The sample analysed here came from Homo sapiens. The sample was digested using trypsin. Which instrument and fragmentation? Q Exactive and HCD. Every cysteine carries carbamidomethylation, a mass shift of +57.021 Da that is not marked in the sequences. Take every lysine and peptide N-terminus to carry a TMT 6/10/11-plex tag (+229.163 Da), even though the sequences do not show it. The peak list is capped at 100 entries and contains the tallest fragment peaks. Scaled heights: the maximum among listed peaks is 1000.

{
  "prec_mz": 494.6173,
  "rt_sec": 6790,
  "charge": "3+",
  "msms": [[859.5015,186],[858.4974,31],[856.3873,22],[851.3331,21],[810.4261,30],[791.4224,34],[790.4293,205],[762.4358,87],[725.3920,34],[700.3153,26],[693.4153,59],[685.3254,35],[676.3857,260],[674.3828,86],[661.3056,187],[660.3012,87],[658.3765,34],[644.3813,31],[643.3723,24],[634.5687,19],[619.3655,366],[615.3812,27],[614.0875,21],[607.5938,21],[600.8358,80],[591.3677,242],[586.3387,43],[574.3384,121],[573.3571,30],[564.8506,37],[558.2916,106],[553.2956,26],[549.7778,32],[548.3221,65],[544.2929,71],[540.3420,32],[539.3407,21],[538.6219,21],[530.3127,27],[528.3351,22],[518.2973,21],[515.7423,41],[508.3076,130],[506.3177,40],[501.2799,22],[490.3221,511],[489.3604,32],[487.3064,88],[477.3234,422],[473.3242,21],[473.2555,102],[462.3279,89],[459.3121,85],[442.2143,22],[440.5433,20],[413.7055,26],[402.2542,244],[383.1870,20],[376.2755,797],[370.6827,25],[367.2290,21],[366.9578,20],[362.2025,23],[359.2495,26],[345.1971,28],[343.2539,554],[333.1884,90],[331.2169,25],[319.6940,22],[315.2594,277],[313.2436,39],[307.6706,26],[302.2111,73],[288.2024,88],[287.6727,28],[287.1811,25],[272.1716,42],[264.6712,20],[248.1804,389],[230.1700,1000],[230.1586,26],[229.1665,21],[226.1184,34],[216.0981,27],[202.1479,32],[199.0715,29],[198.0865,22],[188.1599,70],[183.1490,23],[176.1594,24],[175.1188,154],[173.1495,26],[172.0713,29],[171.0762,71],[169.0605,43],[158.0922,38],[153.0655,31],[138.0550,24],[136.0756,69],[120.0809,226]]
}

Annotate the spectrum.
230.1700 is cleaved tag, 376.2755 is y1, 343.2539 is b1, 490.3221 is b2, 477.3234 is y2, 619.3655 is b3, 315.2594 is a1, 676.3857 is b4, 591.3677 is y3, 120.0809 is imm F, 790.4293 is b5, 574.3384 is y3-NH3, 462.3279 is a2, 762.4358 is a5, 459.3121 is y2-H2O, 658.3765 is b4-H2O, 573.3571 is y3-H2O, 172.0713 is int GN, 287.6727 is y3-NH3²⁺, 216.0981 is int NT, 230.1586 is y2-H2O²⁺, 359.2495 is y1-NH3, 287.1811 is y3-H2O²⁺, 198.0865 is int NT-H2O

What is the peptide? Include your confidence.
IFEGNTNTK (confidence 99%)

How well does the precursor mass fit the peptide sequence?
From the calculated m/z, 494.6170, an error of +0.6 ppm follows.

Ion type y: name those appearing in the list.
y1, y2 and y3.

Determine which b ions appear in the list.
b1, b2, b3, b4 and b5.

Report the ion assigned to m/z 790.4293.
Peak m/z 790.4293 -> b5: the first 5 residues (IFEGN), charge 1+.